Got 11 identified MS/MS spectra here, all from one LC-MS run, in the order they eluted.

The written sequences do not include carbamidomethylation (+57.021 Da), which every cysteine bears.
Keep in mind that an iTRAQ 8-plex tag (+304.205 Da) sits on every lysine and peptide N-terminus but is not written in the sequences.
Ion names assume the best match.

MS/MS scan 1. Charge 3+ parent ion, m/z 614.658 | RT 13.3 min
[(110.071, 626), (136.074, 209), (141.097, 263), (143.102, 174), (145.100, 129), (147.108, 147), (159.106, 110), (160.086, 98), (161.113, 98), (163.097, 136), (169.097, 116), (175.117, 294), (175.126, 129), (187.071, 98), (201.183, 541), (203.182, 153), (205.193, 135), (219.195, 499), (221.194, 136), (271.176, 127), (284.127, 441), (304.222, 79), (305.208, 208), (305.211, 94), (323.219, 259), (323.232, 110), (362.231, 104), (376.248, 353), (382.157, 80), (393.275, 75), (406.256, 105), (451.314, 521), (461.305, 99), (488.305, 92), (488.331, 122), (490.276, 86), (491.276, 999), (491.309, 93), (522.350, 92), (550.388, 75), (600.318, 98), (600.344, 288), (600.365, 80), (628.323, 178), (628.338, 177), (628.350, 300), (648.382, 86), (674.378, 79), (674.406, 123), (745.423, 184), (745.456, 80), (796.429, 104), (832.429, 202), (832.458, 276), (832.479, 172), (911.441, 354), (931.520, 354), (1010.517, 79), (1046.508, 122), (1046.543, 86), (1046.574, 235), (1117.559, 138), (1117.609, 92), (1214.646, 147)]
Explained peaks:
110.07  H immonium
175.12  y1
271.18  y2-NH3
305.21  tag ion
376.25  b1
491.28  b2
600.34  a3
628.34  b3
674.38  y6
745.42  y7
796.43  b5
832.46  y8
911.44  b6
931.52  y9
1010.52  b7
1046.54  y10
1214.65  y12
Matches:
1. ADHPADVSAGESLLR | 0.99

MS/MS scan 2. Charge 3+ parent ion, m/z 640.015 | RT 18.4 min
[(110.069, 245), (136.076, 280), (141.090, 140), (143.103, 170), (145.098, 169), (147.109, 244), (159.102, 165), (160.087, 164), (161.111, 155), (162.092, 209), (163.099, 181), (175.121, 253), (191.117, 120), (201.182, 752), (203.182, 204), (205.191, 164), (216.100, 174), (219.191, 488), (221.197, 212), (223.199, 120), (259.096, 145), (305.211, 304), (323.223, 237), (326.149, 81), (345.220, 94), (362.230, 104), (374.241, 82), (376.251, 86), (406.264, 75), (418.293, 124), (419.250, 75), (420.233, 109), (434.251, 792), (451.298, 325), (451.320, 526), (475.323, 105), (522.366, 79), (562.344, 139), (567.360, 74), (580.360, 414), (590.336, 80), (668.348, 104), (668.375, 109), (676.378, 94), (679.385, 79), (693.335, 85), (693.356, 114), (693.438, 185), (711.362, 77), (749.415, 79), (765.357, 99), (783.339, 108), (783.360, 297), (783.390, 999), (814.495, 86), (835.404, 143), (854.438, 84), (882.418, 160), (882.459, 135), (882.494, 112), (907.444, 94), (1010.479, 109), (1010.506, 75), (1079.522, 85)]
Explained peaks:
305.21  tag ion
406.26  a1
434.25  b1
451.32  y1
562.34  y2-H2O
580.36  y2
668.35  b3
693.44  y3
765.36  b4-H2O
783.39  b4
882.46  b5
1010.51  b6
1079.52  b7-H2O
Matches:
1. EFSDVQSQIEK | 0.99

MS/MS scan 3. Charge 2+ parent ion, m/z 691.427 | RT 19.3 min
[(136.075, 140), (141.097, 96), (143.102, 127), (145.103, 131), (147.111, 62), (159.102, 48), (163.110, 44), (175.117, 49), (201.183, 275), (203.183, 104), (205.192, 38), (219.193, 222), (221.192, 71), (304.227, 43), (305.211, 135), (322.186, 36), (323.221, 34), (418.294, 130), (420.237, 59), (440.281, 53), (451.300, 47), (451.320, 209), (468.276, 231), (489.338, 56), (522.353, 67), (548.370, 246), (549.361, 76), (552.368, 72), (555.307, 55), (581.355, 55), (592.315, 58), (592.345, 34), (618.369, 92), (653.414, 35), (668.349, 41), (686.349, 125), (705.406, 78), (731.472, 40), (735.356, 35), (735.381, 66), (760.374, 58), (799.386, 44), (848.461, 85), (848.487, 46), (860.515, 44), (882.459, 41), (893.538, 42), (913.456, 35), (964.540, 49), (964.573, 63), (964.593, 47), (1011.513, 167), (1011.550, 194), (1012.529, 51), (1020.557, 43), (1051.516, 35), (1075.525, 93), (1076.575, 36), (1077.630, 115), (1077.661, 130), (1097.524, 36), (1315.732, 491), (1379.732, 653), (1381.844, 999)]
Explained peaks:
418.29  b1
451.32  y1
489.34  b2
522.35  y2
618.37  b3
731.47  b4
860.52  b5
893.54  y5
964.57  y6
Matches:
1. LAEIEAK | 0.85
2. other | 0.15

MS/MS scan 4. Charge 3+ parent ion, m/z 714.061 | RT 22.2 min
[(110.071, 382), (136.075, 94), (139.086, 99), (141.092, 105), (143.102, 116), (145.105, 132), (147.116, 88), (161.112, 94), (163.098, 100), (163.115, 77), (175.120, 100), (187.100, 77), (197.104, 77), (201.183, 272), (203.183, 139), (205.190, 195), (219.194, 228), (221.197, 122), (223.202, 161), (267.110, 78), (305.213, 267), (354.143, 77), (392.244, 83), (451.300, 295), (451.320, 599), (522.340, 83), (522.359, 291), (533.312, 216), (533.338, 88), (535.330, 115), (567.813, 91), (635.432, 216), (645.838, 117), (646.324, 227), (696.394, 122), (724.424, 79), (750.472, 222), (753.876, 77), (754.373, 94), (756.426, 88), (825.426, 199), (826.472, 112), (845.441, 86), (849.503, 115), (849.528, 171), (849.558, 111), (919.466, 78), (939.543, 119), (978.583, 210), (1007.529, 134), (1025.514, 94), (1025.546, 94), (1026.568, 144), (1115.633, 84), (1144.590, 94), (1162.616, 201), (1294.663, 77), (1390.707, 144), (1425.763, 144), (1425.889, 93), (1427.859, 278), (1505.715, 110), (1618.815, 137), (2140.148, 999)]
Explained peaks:
305.21  tag ion
451.32  y1
533.31  y7++
646.32  b9++
750.47  y4
845.44  b13++
849.53  y5
919.47  b6
978.58  y6
1144.59  b8-H2O
1162.62  b8
1390.71  b10
Matches:
1. LQNGSDRSEVVAEK | 0.90

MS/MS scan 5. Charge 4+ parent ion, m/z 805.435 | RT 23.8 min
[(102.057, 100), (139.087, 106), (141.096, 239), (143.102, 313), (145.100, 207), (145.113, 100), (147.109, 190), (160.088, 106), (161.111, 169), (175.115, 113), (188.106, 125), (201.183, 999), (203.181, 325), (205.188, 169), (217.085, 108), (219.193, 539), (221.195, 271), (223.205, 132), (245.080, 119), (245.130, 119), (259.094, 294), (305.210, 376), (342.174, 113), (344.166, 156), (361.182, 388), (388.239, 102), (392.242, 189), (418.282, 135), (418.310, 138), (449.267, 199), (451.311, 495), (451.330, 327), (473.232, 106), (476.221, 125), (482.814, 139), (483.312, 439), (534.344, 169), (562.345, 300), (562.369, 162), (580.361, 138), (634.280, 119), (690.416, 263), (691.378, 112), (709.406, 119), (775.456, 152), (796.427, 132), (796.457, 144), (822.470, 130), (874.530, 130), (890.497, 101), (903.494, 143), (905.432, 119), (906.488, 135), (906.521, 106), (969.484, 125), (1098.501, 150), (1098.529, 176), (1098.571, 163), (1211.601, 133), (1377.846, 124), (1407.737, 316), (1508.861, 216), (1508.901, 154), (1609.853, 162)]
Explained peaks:
305.21  tag ion
392.24  b1
449.27  b2
451.31  y1
562.35  b3
580.36  y2
709.41  y3
890.50  b7-H2O
906.49  b13++
1407.74  y9
1609.85  precursor++
Matches:
1. SGITTGSEGDGLKPPFIDEEEK | 0.90

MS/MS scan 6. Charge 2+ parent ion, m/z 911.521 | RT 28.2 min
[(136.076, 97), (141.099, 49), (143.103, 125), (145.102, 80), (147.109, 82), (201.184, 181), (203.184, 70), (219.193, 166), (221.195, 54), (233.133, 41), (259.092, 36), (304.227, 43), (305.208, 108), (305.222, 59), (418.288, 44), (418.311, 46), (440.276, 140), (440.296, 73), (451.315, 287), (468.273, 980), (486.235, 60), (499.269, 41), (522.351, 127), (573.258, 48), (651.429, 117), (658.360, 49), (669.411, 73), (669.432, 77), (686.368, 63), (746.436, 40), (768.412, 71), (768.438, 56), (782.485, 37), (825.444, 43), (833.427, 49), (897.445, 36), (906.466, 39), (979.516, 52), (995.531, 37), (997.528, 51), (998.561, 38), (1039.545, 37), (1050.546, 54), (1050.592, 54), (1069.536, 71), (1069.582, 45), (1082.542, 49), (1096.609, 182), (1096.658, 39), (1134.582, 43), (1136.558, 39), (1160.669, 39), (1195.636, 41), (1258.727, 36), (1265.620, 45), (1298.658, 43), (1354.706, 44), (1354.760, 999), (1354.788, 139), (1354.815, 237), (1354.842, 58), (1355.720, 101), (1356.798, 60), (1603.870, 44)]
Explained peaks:
136.08  Y immonium
305.21  tag ion
440.28  a1
451.32  y1
468.27  b1
486.24  int. PPYQ
522.35  y2
669.43  y3
825.44  b4
1160.67  y7
1354.71  b9-NH3
1354.76  y9
Matches:
1. YPPYQSIFAK | 0.99

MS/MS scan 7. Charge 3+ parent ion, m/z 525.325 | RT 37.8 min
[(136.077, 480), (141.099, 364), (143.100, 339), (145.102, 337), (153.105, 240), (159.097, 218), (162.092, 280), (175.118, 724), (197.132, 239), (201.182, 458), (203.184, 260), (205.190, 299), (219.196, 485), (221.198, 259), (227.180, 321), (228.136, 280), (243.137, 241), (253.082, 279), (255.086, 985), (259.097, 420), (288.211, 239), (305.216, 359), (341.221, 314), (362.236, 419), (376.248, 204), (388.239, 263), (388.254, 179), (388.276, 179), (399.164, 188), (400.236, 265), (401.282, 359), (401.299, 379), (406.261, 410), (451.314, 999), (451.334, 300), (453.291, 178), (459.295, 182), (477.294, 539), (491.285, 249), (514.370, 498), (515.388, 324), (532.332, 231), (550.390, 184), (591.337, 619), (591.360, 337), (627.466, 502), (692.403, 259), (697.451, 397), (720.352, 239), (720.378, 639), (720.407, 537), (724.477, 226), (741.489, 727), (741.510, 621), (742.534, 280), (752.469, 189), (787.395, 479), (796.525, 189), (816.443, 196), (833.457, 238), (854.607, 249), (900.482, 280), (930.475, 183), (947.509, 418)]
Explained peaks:
175.12  y1
401.28  y3
406.26  b1
459.30  b2-H2O
477.29  b2
514.37  y4
591.34  b3
627.47  y5
720.38  b4
724.48  y6-NH3
741.49  y6
816.44  b5-NH3
833.46  b5
930.48  b6-NH3
947.51  b6
Matches:
1. TANELNLLILR | 0.99

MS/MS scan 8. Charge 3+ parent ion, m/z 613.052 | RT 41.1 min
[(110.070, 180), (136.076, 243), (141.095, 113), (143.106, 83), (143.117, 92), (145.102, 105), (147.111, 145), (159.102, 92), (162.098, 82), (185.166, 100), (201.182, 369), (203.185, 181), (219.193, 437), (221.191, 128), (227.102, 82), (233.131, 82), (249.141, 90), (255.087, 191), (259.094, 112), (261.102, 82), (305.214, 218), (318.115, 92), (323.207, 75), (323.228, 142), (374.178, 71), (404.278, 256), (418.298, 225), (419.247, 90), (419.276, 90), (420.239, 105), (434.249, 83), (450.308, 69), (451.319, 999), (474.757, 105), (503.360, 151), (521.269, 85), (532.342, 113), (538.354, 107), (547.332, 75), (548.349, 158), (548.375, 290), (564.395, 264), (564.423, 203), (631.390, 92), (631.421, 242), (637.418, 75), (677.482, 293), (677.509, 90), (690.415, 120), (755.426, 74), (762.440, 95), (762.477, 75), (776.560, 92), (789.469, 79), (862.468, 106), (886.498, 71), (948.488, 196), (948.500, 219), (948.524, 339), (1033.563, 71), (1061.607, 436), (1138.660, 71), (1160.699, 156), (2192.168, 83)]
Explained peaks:
305.21  tag ion
404.28  b1
451.32  y1
538.35  y7++
564.40  y2
677.48  y3
762.44  b4
776.56  y4
948.52  b6
1061.61  b7
Matches:
1. VVQMEGLVILK | 0.99

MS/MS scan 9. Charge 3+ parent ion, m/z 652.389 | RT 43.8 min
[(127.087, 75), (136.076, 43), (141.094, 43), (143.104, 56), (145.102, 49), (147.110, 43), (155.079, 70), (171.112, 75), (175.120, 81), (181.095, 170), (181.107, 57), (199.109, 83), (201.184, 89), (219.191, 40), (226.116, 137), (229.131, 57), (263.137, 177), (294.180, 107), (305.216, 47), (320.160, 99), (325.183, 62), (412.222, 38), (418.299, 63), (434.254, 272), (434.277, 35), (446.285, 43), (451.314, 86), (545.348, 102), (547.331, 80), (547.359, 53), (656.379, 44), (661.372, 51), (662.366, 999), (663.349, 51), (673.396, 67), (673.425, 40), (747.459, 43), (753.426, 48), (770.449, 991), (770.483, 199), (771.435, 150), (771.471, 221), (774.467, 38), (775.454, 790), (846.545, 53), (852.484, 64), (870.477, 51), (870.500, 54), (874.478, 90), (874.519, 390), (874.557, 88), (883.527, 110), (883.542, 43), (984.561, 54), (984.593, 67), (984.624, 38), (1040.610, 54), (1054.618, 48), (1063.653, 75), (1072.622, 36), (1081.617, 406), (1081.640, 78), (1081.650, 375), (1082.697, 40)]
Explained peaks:
171.11  int. PT-CO
175.12  y1
199.11  int. PT
229.13  y2-NH3
412.22  int. PQVS
434.25  b1
545.35  y5
547.33  b2
656.38  y6-NH3
662.37  b3
673.40  y6
747.46  a4
753.43  y7-NH3
770.45  y7
775.45  b4
874.52  b5
883.54  y8
984.59  y9
1054.62  b7-H2O
1072.62  b7
1081.64  y10
Matches:
1. ELDLVPTLPQVSLAR | 0.99

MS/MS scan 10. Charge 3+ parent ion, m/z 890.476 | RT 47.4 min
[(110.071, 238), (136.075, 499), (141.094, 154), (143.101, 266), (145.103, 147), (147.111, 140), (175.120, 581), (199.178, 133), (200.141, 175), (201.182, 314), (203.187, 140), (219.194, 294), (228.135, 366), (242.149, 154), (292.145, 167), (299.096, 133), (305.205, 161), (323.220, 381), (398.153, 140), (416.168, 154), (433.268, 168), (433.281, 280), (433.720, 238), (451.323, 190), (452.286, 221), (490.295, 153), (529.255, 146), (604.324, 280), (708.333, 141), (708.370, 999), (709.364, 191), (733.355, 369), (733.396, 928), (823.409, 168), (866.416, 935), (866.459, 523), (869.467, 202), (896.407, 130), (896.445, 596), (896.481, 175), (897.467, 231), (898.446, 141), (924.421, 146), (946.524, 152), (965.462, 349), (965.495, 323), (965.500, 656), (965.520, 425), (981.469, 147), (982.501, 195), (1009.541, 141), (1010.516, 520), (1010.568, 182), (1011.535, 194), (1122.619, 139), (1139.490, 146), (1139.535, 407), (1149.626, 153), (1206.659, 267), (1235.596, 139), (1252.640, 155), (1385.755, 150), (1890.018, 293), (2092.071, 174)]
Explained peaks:
136.08  Y immonium
175.12  y1
228.14  int. AGV
242.15  int. IAG
452.29  b1
708.37  y6
733.40  b4-H2O
866.42  b5
965.50  b6
1149.63  b8
1206.66  b9
Matches:
1. FGNQDVIAGVILGTGTNAAYVER | 0.90

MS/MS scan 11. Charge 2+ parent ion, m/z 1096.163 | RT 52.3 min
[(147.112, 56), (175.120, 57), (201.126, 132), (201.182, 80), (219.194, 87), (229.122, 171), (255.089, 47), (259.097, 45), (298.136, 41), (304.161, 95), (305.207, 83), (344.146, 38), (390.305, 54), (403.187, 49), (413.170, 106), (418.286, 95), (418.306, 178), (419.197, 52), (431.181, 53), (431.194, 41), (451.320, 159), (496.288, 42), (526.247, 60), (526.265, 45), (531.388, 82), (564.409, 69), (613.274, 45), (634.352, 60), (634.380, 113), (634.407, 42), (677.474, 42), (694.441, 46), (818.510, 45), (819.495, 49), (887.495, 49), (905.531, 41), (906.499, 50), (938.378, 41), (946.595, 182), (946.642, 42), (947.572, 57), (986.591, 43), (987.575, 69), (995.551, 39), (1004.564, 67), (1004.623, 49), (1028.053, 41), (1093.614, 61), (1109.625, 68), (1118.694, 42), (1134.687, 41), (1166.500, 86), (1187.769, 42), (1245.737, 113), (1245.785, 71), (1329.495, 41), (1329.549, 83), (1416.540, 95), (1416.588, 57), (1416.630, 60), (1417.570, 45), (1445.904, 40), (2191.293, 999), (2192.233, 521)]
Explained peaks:
390.31  a1
418.31  b1
451.32  y1
564.41  y2
634.38  b3
677.47  y3
818.51  b5
905.53  b6
946.60  y6
986.59  b7-H2O
1245.74  b9
Matches:
1. ITDIASVLQPGDILK | 0.90

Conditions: The sample derives from Arachis hypogaea. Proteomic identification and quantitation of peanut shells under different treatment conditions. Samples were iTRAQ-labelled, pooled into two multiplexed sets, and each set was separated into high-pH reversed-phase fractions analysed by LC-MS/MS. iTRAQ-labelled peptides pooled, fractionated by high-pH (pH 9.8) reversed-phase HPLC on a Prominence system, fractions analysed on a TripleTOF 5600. The sample: run type: fraction series; material: shell; extract: high-pH reversed-phase peptide fraction; itraq channels: mixed treatment conditions. Proteins were subjected to digestion with trypsin. The instrument used was TripleTOF 5600.